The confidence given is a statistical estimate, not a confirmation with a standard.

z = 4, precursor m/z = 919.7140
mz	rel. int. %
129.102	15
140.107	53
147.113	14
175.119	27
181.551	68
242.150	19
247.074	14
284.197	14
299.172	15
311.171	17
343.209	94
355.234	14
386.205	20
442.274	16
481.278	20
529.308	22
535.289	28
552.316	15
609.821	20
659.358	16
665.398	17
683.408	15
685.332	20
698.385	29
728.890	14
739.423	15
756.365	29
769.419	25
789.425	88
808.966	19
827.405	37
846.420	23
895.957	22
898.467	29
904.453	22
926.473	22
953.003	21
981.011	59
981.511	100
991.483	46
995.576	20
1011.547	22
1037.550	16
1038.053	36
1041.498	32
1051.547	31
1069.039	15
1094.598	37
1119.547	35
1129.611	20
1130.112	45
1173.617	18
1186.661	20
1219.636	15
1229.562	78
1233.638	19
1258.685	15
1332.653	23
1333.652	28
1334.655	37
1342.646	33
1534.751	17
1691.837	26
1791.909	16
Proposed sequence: DMPPAFIKVENAC(+57.02)TKLVQAAQMLQSDPYSVPAR
Match probability: 0.90
Lower-ranked matches: -
PTMs: carbamidomethylation on C13; Chemical formula: C161H259N43O49S3; Error: +0.3 ppm; Explained intensity: 29%; Bond coverage: 10 of 32; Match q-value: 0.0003; Protein's organism: Homo sapiens
Peak identities:
- 175.119: y1
- 343.209: y3
- 442.274: y4
- 529.308: y5
- 789.425: y7
- 904.453: y8
- 991.483: y9
- 1119.547: y10
- 1051.547: y19++
- 247.074: b2
- 981.511: b9-H2O
- 1334.655: b24-NH3++
Further peaks fit a co-eluting peptide: GALGSIALLGLVGTTVC(+57.02)SAFQHLGWVK, 3+, precursor 919.17. Ions: y1 147.113, b3 242.150, b4 299.172, b5 386.205, b8 683.408, y6 739.423, y11 1332.653

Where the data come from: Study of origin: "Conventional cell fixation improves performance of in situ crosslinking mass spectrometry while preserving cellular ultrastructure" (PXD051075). Organisms in this study: Escherichia coli and Homo sapiens. Experimental condition: strain: A549; material: cells; treatment: no fixation; dose: 1 mM labeling reagent; time: 30 min labeling; medium: Ham's F-12K with 10% FBS. Digestion of the proteins employed trypsin. Fragmentation by HCD; spectra measured on Orbitrap Eclipse.